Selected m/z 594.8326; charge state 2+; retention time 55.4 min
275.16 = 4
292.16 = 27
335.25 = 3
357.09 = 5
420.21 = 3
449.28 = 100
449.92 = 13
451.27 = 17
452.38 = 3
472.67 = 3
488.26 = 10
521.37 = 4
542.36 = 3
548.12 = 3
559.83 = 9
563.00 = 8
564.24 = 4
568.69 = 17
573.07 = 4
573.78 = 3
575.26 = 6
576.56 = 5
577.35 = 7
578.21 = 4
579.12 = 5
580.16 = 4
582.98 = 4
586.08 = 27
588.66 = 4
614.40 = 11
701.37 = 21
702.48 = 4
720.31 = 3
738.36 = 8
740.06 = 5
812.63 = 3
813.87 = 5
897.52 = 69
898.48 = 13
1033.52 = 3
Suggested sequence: YQPVSYK[+304.2071] (fairly confident)
Modifications: a TMTpro tag on K7; Chemical formula: C50[13C]7H86N10[15N]2O15; Precursor mass error: -0.4 ppm; Intensity explained: 71%; Backbone bonds with an ion: 4 of 6; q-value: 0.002; Stretches of unproven order: Y1-Q2, P3-V4
Peak labels: 451.27 -> y1 | 614.40 -> y2 | 701.37 -> y3 | 897.52 -> y5 | 449.28 -> y5^2 | 292.16 -> b2 | 488.26 -> b4 | 575.26 -> b5 | 738.36 -> b6 | 275.16 -> b2-NH3 | 720.31 -> b6-H2O | 586.08 -> prec-H2O^2 | 452.38 -> y1 13C | 702.48 -> y3 13C | 898.48 -> y5 13C

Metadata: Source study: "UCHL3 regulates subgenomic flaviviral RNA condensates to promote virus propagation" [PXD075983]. Sample source (organism): Homo sapiens. The protease used was trypsin. Which instrument and fragmentation? Q Exactive HF and CID. Fragments were measured at unit resolution, so match them within 0.5 m/z.